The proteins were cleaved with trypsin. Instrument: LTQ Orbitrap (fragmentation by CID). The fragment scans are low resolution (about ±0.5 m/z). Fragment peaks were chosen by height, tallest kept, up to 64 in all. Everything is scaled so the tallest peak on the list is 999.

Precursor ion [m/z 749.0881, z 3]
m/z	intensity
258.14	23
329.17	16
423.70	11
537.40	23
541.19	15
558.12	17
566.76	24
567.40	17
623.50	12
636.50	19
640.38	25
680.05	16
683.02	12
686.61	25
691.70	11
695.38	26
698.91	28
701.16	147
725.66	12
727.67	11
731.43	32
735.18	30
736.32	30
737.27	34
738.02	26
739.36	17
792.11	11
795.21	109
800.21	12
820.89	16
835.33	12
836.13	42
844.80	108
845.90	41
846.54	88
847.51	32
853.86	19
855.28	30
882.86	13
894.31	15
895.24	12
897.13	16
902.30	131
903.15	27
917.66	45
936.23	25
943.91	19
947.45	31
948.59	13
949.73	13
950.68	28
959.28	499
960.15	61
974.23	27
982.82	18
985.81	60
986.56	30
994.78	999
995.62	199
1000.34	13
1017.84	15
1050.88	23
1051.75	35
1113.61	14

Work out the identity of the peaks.
258.14 is b3+; 537.40 is y4+; 566.76 is y10++; 640.38 is b7-NH3+; 731.43 is y6-H2O+; 795.21 is y14++; 844.80 is y15++; 846.54 is y7+; 847.51 is y7+ isotope; 855.28 is b17++; 902.30 is y16++; 947.45 is y8+; 948.59 is y8+ isotope; 959.28 is y17++; 994.78 is y18++

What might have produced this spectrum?
SGIANDVTELIGKTPLVYLNK
Confidence: 0.99
Not ruled out: none

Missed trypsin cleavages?
The enzyme failed to cut after K13, giving a count of 1.

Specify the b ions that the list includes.
b3 and b17.

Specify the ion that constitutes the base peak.
The ion at m/z 994.78 is y18++, corresponding to the last 18 residues (ANDVTELIGKTPLVYLNK), charge 2+.